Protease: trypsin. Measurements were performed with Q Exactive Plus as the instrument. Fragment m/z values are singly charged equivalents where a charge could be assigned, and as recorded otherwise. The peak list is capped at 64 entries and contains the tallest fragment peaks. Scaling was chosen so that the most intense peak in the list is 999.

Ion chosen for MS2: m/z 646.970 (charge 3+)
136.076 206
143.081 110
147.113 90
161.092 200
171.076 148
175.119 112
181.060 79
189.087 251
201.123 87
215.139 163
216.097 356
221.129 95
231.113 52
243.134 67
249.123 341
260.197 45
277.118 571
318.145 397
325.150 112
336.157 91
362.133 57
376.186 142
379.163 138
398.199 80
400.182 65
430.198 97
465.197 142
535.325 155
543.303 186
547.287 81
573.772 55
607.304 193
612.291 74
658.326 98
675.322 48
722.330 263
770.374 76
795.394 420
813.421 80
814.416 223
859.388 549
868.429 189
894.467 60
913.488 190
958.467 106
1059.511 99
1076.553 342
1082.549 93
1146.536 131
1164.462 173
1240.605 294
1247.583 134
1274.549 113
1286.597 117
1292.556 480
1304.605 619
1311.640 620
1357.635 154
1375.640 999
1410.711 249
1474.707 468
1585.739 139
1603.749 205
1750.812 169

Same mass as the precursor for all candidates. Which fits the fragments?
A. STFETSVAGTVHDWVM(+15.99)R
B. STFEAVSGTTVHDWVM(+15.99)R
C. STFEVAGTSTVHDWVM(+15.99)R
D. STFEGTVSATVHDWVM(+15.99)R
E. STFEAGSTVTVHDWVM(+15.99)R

It's C: STFEVAGTSTVHDWVM(+15.99)R. Totals of matched b and y ions: 13 for A, 14 for B, 17 for C, 13 for D and 13 for E.

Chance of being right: 0.98
What each peak is: 161.092: a2, 171.076: b2-H2O, 175.119: y1, 189.087: b2, 201.123: internal TV, 221.129: internal TF-CO, 231.113: internal TF-H2O, 249.123: internal TF, 277.118: internal FE, 318.145: b3-H2O, 336.157: b3, 376.186: internal FEV, 398.199: y6-CH4SO++, 430.198: y6++, 465.197: b4, 543.303: y4-CH4SO, 573.772: y9++, 607.304: y4, 658.326: y5-CH4SO, 722.330: y5, 795.394: y6-CH4SO, 859.388: y6, 1059.511: y8, 1146.536: y9, 1240.605: y11-CH4SO, 1247.583: y10, 1286.597: y11-H2O, 1304.605: y11, 1311.640: y12-CH4SO, 1357.635: y12-H2O, 1375.640: y12, 1410.711: y13-CH4SO, 1474.707: y13, 1585.739: y14-H2O, 1603.749: y14, 1750.812: y15